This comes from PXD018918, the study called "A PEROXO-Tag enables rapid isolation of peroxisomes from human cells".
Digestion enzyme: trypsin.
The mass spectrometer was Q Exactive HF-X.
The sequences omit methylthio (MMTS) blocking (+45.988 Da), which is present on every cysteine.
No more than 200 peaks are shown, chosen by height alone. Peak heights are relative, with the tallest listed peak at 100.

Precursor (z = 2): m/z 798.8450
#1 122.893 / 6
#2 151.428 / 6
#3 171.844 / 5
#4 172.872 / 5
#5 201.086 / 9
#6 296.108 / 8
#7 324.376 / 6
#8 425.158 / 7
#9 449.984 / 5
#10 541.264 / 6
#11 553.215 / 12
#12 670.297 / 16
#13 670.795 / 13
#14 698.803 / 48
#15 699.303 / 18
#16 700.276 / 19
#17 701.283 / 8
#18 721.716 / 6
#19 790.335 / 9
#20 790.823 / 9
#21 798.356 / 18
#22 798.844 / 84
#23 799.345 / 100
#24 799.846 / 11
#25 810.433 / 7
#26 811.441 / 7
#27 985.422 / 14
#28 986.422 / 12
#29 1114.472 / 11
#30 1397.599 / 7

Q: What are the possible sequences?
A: AEGPQEWVFQECK
ID confidence: 99%
Could also be: none in contention

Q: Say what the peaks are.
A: 201.086 -> b2, 296.108 -> y2, 425.158 -> y3, 553.215 -> y4, 670.297 -> y10++, 670.795 -> y10++ isotope, 698.803 -> y11++, 699.303 -> y11++ isotope, 700.276 -> y5, 701.283 -> y5 isotope, 790.335 -> prec-NH3++, 798.844 -> prec++, 799.345 -> prec++ isotope, 799.846 -> prec++ 2nd isotope, 985.422 -> y7, 986.422 -> y7 isotope, 1114.472 -> y8

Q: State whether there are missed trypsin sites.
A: Count: 0.

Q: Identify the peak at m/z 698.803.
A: m/z: 698.803 | Ion: y11++ | Description: the last 11 residues (GPQEWVFQECK), charge 2+

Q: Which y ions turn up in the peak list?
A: y2, y3, y4, y5, y7, y8, y10 and y11.